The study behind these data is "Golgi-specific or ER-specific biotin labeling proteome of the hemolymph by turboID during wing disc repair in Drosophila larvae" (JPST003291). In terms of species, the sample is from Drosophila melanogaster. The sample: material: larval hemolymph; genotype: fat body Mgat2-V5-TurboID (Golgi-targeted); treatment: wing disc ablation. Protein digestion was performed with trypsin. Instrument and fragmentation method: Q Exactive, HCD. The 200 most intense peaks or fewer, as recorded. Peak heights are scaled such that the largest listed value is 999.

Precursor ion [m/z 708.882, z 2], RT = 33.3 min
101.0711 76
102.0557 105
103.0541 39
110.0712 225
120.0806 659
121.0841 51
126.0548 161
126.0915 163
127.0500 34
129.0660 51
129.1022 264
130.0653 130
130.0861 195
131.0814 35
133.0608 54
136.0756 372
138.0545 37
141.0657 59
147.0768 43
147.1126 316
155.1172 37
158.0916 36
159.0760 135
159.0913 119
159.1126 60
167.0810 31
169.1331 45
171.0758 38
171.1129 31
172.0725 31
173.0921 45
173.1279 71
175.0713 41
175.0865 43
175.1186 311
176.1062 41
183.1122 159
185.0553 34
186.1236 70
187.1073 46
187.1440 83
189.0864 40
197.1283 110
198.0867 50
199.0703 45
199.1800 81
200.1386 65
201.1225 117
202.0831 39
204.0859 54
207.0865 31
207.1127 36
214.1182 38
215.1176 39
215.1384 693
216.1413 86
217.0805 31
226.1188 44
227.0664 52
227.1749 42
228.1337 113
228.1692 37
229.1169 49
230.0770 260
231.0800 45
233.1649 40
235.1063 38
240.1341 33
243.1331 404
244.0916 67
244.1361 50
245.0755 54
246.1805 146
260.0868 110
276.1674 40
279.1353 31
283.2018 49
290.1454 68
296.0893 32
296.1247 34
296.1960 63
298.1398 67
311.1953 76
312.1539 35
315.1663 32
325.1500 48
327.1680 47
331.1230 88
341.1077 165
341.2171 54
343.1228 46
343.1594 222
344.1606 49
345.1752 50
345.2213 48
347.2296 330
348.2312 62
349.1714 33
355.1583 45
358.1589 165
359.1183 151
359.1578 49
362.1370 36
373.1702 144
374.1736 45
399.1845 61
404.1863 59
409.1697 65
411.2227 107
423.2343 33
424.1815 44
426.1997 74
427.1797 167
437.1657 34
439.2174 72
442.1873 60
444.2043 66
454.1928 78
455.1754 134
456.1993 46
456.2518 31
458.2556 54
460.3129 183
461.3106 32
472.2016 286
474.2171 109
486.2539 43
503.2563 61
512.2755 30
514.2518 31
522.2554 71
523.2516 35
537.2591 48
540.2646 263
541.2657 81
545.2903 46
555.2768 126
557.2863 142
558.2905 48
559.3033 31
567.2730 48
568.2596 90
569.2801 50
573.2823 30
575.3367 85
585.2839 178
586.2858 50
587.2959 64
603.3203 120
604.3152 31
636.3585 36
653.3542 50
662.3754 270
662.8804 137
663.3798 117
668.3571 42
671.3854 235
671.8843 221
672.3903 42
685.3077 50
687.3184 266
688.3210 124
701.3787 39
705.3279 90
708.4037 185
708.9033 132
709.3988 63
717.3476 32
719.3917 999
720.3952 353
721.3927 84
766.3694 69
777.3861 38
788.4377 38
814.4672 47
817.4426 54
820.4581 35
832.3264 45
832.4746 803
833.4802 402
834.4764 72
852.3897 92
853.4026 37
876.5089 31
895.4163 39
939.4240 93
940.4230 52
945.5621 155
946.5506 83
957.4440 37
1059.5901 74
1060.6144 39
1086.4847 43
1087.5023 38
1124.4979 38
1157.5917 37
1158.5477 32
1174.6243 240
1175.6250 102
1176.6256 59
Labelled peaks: 147.1126 = y1; 246.1805 = y2; 347.2296 = y3; 460.3129 = y4; 575.3367 = y5; 662.3754 = y6; 719.3917 = y7; 832.4746 = y8; 945.5621 = y9; 1059.5901 = y10; 1174.6243 = y11; 243.1331 = b2; 358.1589 = b3; 472.2016 = b4; 585.2839 = b5; 957.4440 = b9; 129.1022 = y1-H2O; 130.0861 = y1-NH3; 228.1692 = y2-H2O; 701.3787 = y7-H2O; 814.4672 = y8-H2O; 1157.5917 = y11-NH3; 454.1928 = b4-H2O; 455.1754 = b4-NH3; 567.2730 = b5-H2O; 568.2596 = b5-NH3; 939.4240 = b9-H2O; 215.1384 = a2; 444.2043 = a4; 171.1129 = internal-LG; 173.1279 = internal-TV-CO; 183.1122 = internal-TV-H2O; 199.1800 = internal-LL-CO; 200.1386 = internal-NL-CO; 201.1225 = internal-TV; 202.0831 = internal-DN-CO; 217.0805 = internal-ED-CO; 227.0664 = internal-ED-H2O; 227.1749 = internal-LL; 228.1337 = internal-NL; 229.1169 = internal-DI; 230.0770 = internal-DN; 245.0755 = internal-ED; 260.0868 = internal-GSD; 341.1077 = internal-EDN-H2O; 341.2171 = internal-NLL; 343.1594 = internal-DNL; 359.1183 = internal-EDN; 373.1702 = internal-LGSD; 102.0557 = imm. E; 216.1413 = a2 isotope; 231.0800 = internal-DN isotope; 244.1361 = b2 isotope; 344.1606 = internal-DNL isotope; 348.2312 = y3 isotope; 374.1736 = internal-LGSD isotope; 586.2858 = b5 isotope; 663.3798 = y6 isotope; 720.3952 = y7 isotope; 721.3927 = y7 2nd isotope; 833.4802 = y8 isotope; 834.4764 = y8 2nd isotope; 940.4230 = b9-H2O isotope; 1175.6250 = y11 isotope; 1176.6256 = y11 2nd isotope
Call: LEDNLLGSDITVK
Confidence: 99%
Other possibilities: -
Molecular formula: C61H105N15O23 | Share of listed intensity explained: 51% | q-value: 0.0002 | Protein match: GH11385p (Irc, Q9VEP8) | Protein's organism: Drosophila melanogaster | Order not shown by the fragments: L1-E2